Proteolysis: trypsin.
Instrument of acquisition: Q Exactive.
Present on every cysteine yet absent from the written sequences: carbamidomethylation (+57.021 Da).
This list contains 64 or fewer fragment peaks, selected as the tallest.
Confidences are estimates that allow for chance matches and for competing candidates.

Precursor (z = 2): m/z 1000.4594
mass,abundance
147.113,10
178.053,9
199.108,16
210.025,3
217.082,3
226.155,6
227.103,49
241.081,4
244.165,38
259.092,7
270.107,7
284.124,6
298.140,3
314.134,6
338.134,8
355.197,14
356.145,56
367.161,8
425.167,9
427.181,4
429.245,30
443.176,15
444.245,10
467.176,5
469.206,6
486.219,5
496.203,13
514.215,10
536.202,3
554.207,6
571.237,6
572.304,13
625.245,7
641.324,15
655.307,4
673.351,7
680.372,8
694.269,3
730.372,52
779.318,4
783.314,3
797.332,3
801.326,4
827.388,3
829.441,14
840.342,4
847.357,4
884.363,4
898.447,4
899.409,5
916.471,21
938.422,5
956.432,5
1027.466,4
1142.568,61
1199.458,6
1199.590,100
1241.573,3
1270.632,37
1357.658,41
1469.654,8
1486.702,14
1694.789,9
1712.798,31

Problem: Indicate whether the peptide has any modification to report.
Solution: None to report.

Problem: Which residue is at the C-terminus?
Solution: Lysine (K)

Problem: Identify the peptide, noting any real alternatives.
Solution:
  ASEPEESAGPESVGTGAAEPK, probability 99%

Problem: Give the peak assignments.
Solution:
* 147.113 = y1
* 244.165 = y2
* 444.245 = y4
* 572.304 = y6
* 673.351 = y7
* 730.372 = y8
* 829.441 = y9
* 916.471 = y10
* 1142.568 = y12
* 1199.590 = y13
* 1270.632 = y14
* 1357.658 = y15
* 1486.702 = y16
* 1712.798 = y18
* 514.215 = b5
* 801.326 = b8
* 226.155 = y2-H2O
* 355.197 = y3-H2O
* 1694.789 = y18-H2O
* 956.432 = y20-NH3^2+
* 270.107 = b3-H2O
* 367.161 = b4-H2O
* 496.203 = b5-H2O
* 625.245 = b6-H2O
* 783.314 = b8-H2O
* 840.342 = b9-H2O
* 486.219 = a5
* 199.108 = int. EP-CO
* 217.082 = int. SE
* 227.103 = int. EP
* 241.081 = int. EE-H2O
* 259.092 = int. EE
* 284.124 = int. GPE
* 298.140 = int. AEP
* 314.134 = int. SEP
* 338.134 = int. EPE-H2O
* 356.145 = int. EPE
* 443.176 = int. SEPE
* 571.237 = int. PEESAG

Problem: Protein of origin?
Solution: Uncharacterized protein (LOC112275526, A0A7I4CH93, Physcomitrium patens), residues 1230 to 1250.